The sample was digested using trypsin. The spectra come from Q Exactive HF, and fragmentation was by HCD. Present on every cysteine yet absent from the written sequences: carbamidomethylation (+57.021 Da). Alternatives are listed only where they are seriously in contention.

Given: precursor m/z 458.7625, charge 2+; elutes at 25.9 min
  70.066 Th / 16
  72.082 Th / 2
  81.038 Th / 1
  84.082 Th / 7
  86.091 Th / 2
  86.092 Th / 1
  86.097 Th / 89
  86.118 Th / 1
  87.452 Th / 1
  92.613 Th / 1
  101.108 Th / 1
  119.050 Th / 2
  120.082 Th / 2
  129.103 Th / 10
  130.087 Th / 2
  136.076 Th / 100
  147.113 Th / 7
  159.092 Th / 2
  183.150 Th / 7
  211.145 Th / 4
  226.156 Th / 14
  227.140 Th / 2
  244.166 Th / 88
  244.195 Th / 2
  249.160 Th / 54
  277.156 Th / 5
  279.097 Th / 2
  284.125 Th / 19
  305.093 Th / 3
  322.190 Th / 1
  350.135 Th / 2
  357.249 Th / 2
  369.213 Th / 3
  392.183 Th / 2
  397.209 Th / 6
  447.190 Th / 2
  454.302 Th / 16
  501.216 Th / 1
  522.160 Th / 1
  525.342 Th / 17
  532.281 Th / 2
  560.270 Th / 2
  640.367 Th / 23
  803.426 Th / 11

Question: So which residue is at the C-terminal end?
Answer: Lysine (K)

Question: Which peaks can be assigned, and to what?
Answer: 147.113 (y1) | 244.166 (y2) | 357.249 (y3) | 454.302 (y4) | 525.342 (y5) | 640.367 (y6) | 803.426 (y7) | 277.156 (b2) | 392.183 (b3) | 560.270 (b5) | 129.103 (y1-H2O) | 130.087 (y1-NH3) | 226.156 (y2-H2O) | 227.140 (y2-NH3) | 249.160 (a2) | 532.281 (a5) | 183.150 (internal PL-CO) | 211.145 (internal PL) | 279.097 (internal YD) | 284.125 (internal DAP) | 350.135 (internal YDA) | 397.209 (internal DAPL) | 447.190 (internal YDAP) | 70.066 (imm P) | 84.082 (imm K-NH3) | 86.097 (imm L/I) | 101.108 (imm K) | 136.076 (imm Y)

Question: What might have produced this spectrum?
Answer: LYDAPLPK (prob. 99%)

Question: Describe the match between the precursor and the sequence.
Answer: The theoretical m/z is 458.7606, which gives an error of +4.2 ppm.

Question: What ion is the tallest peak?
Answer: The ion at m/z 136.076 is imm Y, corresponding to the immonium ion of tyrosine.

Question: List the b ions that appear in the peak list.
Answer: b2, b3 and b5.